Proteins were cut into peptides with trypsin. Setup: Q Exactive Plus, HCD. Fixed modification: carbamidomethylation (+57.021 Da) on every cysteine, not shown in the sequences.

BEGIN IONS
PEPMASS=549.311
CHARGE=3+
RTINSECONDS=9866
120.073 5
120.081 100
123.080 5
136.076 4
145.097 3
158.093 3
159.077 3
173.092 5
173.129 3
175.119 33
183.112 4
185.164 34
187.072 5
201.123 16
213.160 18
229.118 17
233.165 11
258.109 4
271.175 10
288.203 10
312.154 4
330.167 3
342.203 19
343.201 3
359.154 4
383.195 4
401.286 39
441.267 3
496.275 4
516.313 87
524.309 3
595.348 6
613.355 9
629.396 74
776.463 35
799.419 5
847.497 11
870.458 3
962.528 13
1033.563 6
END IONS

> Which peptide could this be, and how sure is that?
1. IVQ(deam)VTAADAFLDLIR (confident, 99%)

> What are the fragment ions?
175.119 [y1], 288.203 [y2], 401.286 [y3], 516.313 [y4], 629.396 [y5], 776.463 [y6], 847.497 [y7], 962.528 [y8], 1033.563 [y9], 213.160 [b2], 342.203 [b3], 441.267 [b4], 613.355 [b6], 799.419 [b8], 870.458 [b9], 158.093 [y1-NH3], 271.175 [y2-NH3], 524.309 [b5-H2O], 595.348 [b6-H2O], 185.164 [a2], 145.097 [int. TA-CO], 159.077 [int. AD-CO], 173.092 [int. TA], 173.129 [int. VT-CO], 183.112 [int. VT-H2O], 187.072 [int. AD], 201.123 [int. VT], 229.118 [int. VQ(deam)], 258.109 [int. AAD], 312.154 [int. Q(deam)VT-H2O], 330.167 [int. Q(deam)VT], 359.154 [int. TAAD], 120.081 [imm F]

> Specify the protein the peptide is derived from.
Excitatory amino acid transporter 1 (Slc1a3, P56564), residues 161 to 175.

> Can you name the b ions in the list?
b2, b3, b4, b6, b8 and b9.

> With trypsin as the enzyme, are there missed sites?
No missed sites.